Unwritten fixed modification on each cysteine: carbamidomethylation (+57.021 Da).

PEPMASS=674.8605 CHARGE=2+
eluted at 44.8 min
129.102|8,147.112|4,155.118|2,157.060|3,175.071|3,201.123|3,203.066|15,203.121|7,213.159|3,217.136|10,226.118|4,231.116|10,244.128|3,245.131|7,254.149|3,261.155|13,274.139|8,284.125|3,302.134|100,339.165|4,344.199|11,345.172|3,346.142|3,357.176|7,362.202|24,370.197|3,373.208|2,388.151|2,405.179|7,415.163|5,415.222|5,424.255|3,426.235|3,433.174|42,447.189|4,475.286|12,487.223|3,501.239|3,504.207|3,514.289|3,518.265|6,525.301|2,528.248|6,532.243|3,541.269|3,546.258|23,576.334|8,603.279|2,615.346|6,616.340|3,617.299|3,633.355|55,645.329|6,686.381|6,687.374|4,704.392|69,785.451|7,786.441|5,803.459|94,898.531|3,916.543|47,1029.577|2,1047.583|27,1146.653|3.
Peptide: SDVMIVAGTLTNK, probability 99%
Elemental formula: C57H101N15O20S
Monoisotopic mass: 1347.7068 Da
Precursor mass error: -0.3 ppm
Share of listed intensity explained: 89%
Backbone bonds with an ion: 11 of 12
Taxon: Homo sapiens
Order not fixed by the main ion series: S1-D2
Ion assignments:
129.102,y_1-18
147.112,y_1
175.071,a_2
203.066,b_2
203.121,internal VM-28
213.159,internal IV
217.136,internal MI-28
231.116,internal VM
244.128,y_2-17
245.131,internal MI
261.155,y_2
274.139,a_3
284.125,b_3-18
302.134,b_3
344.199,internal VMI
345.172,y_3-17
346.142,internal DVM
362.202,y_3
373.208,internal GTLT
405.179,a_4
415.163,b_4-18
433.174,b_4
475.286,y_4
518.265,a_5
528.248,b_5-18
546.258,b_5
576.334,y_5
615.346,y_6-18
633.355,y_6
645.329,b_6
686.381,y_7-18
704.392,y_7
785.451,y_8-18
803.459,y_8
898.531,y_9-18
916.543,y_9
1029.577,y_10-18
1047.583,y_10
1146.653,y_11

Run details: Sample: Homo sapiens. The fragmentation method was HCD.